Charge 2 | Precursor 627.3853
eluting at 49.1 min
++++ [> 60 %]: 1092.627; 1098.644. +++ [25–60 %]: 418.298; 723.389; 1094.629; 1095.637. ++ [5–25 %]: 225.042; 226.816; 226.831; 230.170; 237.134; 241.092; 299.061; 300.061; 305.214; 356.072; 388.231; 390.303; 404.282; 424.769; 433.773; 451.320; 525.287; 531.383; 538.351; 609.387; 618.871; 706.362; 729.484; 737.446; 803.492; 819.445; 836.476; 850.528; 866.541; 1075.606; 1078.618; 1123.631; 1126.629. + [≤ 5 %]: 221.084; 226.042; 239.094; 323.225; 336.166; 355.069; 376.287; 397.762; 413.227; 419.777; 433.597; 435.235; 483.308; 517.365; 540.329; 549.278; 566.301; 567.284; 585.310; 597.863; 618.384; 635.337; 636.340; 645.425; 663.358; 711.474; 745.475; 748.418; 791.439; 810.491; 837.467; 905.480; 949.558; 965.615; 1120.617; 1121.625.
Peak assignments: 388.231 y3+; 525.287 y4+; 723.389 y6+; 836.476 y7+; 418.298 b1+; 531.383 b2+; 729.484 b4+; 866.541 b5+; 433.773 b5++; 965.615 b6+; 483.308 b6++; 540.329 b7++; 706.362 y6-NH3+; 819.445 y7-NH3+; 711.474 b4-H2O+; 424.769 b5-H2O++; 390.303 a1+; 618.384 prec-H2O++; 618.871 prec-NH3++; 336.166 internal PTH; 435.235 internal PTHV; 549.278 internal PTHVN; 305.214 whole tag
Top hit: [+304.2071]-LLPTHVNR 0.99
Modified residues: a TMTpro tag on the N-terminus
Chemical formula: C50[13C]7H97N15[15N]2O14
Monoisotopic mass: 1252.7576 Da
Precursor mass error: -1.3 ppm
Intensity explained: 30%
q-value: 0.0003
Measured neutral mass: 1252.756 Da
Residues whose order the peaks leave open: P3-T4

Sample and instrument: enzyme=trypsin. Which instrument? Orbitrap Fusion Lumos.